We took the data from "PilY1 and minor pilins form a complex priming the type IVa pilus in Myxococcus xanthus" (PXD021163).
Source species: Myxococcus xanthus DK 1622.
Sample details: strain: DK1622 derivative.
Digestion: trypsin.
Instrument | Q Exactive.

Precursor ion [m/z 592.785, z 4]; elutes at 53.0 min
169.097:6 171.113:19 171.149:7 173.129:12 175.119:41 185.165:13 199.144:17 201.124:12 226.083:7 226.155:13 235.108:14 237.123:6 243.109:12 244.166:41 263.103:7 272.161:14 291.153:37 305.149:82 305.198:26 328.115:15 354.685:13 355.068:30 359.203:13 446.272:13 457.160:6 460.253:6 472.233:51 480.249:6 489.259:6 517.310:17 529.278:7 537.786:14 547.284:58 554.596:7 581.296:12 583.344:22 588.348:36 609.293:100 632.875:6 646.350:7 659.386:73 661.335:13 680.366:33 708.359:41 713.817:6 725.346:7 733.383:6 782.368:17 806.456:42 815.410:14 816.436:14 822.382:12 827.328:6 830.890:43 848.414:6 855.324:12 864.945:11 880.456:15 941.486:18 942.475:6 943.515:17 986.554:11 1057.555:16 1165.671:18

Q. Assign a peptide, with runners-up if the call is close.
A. RPSMHVPDDEFNHFAAATVAR
P(correct): 0.99

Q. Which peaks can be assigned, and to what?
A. b5 609.293, b5²⁺ 305.149, y7 659.386, b4 472.233, y15²⁺ 830.890, y8 806.456, y1 175.119, b6 708.359, y6 588.348, a6 680.366, int. VA 171.113, y14²⁺ 782.368, y5 517.310, y9 943.515, y10 1057.555, int. PDD 328.115, int. ATV 272.161, y4 446.272, b6²⁺ 354.685, int. TV-CO 173.129, int. TV 201.124, y15-NH3²⁺ 822.382, a5 581.296, y10²⁺ 529.278, int. PDDE 457.160
Likely also present: FKELFYTDSVSTPSR (3+), giving y3 359.203, y4 460.253, y5 547.284, y6 646.350, y7 733.383, y8 848.414